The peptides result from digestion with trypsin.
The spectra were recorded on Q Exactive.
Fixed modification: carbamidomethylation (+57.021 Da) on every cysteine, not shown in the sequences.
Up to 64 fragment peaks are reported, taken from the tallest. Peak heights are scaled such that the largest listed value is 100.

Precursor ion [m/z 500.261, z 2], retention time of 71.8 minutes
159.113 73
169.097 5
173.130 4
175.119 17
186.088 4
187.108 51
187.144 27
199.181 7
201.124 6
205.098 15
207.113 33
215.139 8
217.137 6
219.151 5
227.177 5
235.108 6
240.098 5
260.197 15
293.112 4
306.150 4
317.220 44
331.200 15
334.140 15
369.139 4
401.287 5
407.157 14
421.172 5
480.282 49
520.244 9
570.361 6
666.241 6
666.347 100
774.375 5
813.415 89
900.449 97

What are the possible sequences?
VSFGEYGLK
Match confidence: 0.99
Also possible: -

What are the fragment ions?
159.113 (a2) | 169.097 (b2-H2O) | 187.108 (b2) | 205.098 (int FG) | 207.113 (int SF-CO) | 235.108 (int SF) | 260.197 (y2) | 293.112 (int EY) | 317.220 (y3) | 334.140 (int FGE) | 407.157 (int GEYG) | 421.172 (int SFGE) | 480.282 (y4) | 520.244 (b5) | 666.347 (y6) | 813.415 (y7) | 900.449 (y8)

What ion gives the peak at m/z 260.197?
Identity of m/z 260.197: y2 - the last 2 residues (LK), charge 1+.

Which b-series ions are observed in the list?
b2 and b5.

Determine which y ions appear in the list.
y2, y3, y4, y6, y7 and y8.